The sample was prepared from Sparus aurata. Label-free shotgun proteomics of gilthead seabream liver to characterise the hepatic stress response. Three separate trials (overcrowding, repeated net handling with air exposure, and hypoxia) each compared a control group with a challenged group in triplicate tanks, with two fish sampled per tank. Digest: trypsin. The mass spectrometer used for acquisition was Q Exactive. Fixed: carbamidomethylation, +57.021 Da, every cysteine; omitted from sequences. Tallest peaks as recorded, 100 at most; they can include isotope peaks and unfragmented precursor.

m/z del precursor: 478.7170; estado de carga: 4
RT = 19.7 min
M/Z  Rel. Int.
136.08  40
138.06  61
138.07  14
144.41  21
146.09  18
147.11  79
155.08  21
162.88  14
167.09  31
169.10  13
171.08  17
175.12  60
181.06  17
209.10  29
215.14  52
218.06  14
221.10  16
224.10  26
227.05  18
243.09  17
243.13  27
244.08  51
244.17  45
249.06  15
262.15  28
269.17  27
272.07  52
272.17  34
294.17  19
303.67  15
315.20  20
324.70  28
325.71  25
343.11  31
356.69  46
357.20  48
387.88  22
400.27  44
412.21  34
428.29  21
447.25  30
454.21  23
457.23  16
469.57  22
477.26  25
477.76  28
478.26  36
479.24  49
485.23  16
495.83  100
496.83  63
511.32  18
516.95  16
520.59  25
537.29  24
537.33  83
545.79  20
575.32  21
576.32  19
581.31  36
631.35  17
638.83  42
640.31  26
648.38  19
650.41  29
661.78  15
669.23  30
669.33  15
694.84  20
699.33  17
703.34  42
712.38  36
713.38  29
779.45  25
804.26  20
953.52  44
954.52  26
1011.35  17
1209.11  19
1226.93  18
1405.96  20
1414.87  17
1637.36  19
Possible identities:
* QCAM[+15.9949]EDAHSSELHRPK | 99%
Modified residues: oxidation on M4
Elemental formula: C76H122N26O28S2
Backbone bonds with an ion: 11 of 15
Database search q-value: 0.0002
Taxon: Sparus aurata
Precursor neutral mass: 1910.839 Da
Peak annotations:
y1 147.11
y2 244.17
y4²⁺ 269.17
b2-NH3 272.07
y5²⁺ 325.71
b3-NH3 343.11
y10³⁺ 387.88
y3 400.27
y4 537.33
y9²⁺ 545.79
y10²⁺ 581.31
y11²⁺ 638.83
y5 650.41
y12²⁺ 703.34
y6 779.45
b7-H2O 804.26
y8 953.52
y8 isotope 954.52
Another precursor seems to contribute: IEHM[+15.9949]LPAK [z=2] - b2 243.13, y3 315.20, y4 428.29, y5 575.32, b5 640.31, y6 712.38